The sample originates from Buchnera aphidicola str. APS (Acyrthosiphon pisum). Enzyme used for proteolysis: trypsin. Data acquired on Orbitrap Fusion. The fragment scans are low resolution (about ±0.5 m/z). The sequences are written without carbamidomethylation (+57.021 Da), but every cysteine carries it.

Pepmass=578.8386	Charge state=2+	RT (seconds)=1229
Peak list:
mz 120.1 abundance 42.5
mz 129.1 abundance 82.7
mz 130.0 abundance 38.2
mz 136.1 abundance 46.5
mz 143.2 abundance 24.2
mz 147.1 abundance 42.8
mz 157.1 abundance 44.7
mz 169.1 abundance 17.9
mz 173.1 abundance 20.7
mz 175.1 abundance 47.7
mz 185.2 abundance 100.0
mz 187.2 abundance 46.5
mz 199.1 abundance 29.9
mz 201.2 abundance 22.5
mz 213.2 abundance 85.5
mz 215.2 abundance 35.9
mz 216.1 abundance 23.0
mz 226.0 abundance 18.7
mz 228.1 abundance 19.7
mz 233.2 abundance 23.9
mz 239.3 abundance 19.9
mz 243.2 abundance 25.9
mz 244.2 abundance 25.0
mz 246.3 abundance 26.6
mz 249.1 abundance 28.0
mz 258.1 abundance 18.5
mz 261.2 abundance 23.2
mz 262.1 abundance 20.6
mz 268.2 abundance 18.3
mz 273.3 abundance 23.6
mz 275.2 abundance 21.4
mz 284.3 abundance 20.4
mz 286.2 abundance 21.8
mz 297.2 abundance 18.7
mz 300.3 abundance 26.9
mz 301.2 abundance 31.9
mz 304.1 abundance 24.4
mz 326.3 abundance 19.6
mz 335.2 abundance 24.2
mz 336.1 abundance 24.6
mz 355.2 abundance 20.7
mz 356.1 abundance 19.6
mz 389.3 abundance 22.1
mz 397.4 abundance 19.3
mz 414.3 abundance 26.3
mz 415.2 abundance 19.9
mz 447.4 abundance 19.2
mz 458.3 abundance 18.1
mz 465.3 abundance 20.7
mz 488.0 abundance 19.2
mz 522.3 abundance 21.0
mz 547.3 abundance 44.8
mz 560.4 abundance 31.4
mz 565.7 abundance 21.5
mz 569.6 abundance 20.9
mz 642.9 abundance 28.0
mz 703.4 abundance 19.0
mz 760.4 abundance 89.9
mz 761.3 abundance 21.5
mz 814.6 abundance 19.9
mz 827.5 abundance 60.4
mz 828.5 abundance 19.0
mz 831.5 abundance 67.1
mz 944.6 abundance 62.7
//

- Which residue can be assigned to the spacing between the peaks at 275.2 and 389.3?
  Here the gap is 114.1, a match for asparagine (N) with its residue mass of 114.0.

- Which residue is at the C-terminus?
  K = lysine.

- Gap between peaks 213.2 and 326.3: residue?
  That is a gap of 113.1, so it matches leucine or isoleucine (L/I) (residue mass 113.1).

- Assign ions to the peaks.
  m/z 129.1: y1-H2O
m/z 147.1: y1
m/z 185.2: a2
m/z 213.2: b2
m/z 275.2: y2
m/z 326.3: b3
m/z 389.3: y3
m/z 397.4: b4
m/z 522.3: y11 2+
m/z 547.3: y5
m/z 703.4: y7
m/z 760.4: y8
m/z 761.3: y8 isotope
m/z 831.5: y9
m/z 944.6: y10

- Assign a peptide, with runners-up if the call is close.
  LVIAGGVSANQK, confident